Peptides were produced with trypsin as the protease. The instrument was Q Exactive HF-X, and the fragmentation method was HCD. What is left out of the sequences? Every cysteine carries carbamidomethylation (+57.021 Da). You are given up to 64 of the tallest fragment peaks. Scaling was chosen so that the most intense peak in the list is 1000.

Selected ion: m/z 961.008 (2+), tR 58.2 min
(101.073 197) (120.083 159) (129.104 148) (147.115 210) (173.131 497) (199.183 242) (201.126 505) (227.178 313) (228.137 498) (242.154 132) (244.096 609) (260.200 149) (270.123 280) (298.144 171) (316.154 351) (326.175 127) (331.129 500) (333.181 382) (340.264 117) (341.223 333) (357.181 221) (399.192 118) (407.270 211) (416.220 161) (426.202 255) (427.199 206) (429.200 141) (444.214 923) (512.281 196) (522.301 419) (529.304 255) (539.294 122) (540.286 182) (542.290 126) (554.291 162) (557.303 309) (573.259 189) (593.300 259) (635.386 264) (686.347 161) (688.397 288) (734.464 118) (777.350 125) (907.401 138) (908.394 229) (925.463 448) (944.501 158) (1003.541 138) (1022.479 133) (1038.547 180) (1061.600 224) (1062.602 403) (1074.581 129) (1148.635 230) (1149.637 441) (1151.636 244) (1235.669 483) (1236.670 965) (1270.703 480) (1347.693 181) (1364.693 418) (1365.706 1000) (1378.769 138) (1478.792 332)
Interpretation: unidentified
Observed mass: 1920.001 Da